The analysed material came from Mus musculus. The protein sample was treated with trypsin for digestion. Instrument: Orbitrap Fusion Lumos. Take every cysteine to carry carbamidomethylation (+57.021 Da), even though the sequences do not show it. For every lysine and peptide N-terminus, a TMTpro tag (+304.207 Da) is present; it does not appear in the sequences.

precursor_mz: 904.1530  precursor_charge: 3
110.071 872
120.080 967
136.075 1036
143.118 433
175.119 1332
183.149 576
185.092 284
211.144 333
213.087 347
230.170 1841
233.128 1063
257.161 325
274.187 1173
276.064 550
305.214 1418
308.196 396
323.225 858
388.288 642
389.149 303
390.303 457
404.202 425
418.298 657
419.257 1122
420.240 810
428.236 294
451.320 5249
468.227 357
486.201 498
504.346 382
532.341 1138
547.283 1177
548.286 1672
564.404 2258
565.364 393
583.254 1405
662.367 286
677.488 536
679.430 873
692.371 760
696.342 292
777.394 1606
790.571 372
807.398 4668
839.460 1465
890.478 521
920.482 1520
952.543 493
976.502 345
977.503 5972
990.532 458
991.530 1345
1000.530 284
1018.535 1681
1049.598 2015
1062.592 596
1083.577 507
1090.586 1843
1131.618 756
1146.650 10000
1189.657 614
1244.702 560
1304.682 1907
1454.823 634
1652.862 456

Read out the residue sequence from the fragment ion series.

Since the precursor at m/z 904.1530 has charge 3+, its neutral mass is 2709.437 Da.

With water plus a proton (19.018) as the starting point, the y ladder from the C-terminus reads:
y1 451.320: +432.302 = K(+304.21)
y2 564.404: +113.084 = L/I
y3 679.430: +115.026 = D
y4 839.460: +160.030 = C(+57.02)
y5 952.543: +113.083 = L/I
y6 1049.598: +97.055 = P
y7 1146.650: +97.052 = P
Last y -> MH+ (whole peptide): 1563.79 = an unread stretch

b ladder from the N-terminus, baseline proton = 1.007:
b1 419.257: +418.250 = N with the terminal +304.21
b2 532.341: +113.084 = L/I
b3 692.371: +160.030 = C(+57.02)
b4 807.398: +115.027 = D
b5 920.482: +113.084 = L/I
b6 977.503: +57.021 = G
b7 1090.586: +113.083 = L/I
b8 1189.657: +99.071 = V
b9 1304.682: +115.025 = D

Joining the ladders at b 1304.682 and y 1146.650: 260.12 = a gap (could be L/I + M(+15.99), or P + Y, in either order)

Together the steps give NLCDLGLVD[260.12]PPLCDLK, with each open stretch written as its mass. Mass does not tell L from I, so L stands for either.

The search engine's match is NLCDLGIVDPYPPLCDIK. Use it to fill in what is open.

260.12: PY, 260.116 by calculation
Whole peptide: calculated 2709.437 Da, measured 2709.437.

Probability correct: 99%
Peak annotations:
- 451.320: y(1)
- 564.404: y(2)
- 679.430: y(3)
- 839.460: y(4)
- 952.543: y(5)
- 1049.598: y(6)
- 1146.650: y(7)
- 419.257: b(1)
- 532.341: b(2)
- 692.371: b(3)
- 807.398: b(4)
- 920.482: b(5)
- 977.503: b(6)
- 1090.586: b(7)
- 1189.657: b(8)
- 1304.682: b(9)
- 504.346: a(2)
- 1062.592: a(7)
- 183.149: int. PL-28
- 185.092: int. DP-28
- 211.144: int. PL
- 213.087: int. DP
- 276.064: int. CD
- 308.196: int. PPL
- 389.149: int. LCD
- 468.227: int. PPLC
- 486.201: int. PLCD
- 583.254: int. PPLCD
- 696.342: int. PPLCDI
- 136.075: imm Y
- 305.214: cleaved tag
Probable co-eluting peptide: DLEDLQILIK, charge 2, m/z 904.56; its peaks: b(3) 662.367, y(3) 677.488, b(4) 777.394, y(4) 790.571, b(5) 890.478, b(6) 1018.535, b(7) 1131.618, b(8) 1244.702